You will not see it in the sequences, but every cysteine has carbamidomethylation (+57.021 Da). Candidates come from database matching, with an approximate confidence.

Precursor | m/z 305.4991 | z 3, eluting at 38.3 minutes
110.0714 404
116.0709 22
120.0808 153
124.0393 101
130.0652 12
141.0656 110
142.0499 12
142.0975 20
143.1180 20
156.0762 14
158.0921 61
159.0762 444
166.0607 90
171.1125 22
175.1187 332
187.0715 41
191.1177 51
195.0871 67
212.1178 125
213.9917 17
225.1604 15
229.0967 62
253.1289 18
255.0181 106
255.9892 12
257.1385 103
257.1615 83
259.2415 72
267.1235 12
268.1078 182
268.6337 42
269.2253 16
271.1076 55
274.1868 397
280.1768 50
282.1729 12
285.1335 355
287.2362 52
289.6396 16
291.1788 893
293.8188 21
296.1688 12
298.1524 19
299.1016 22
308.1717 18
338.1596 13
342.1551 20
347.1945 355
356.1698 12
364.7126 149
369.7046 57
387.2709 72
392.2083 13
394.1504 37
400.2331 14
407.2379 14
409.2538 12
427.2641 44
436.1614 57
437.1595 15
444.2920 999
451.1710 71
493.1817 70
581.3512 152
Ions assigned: 175.1187 is y(1)+, 274.1868 is y(2)+, 387.2709 is y(3)+, 444.2920 is y(4)+, 581.3512 is y(5)+, 291.1788 is y(5)++, 364.7126 is y(6)++, 400.2331 is y(7)++, 187.0715 is b(2)+, 158.0921 is y(1)-NH3+, 257.1615 is y(2)-NH3+, 427.2641 is y(4)-NH3+, 159.0762 is a(2)+, 143.1180 is GL-CO internal, 171.1125 is GL internal, 195.0871 is HG internal, 257.1385 is FH-CO internal, 285.1335 is FH internal, 308.1717 is HGL internal, 342.1551 is FHG internal, 356.1698 is AFH internal, 407.2379 is HGLV internal, 110.0714 is imm(H), 120.0808 is imm(F)
Peptide candidates:
1. DAFHGLVR: high, 99%
Theoretical neutral mass: 913.4770 Da | Precursor error: -1.7 ppm | From protein: GTP-binding protein Rit2 (RIT2, Q99578) | Taxon: Homo sapiens | Precursor neutral mass: 913.475 Da | Order taken from the database: none

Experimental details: The sample was sourced from Homo sapiens. MS/MS fragmentation: HCD.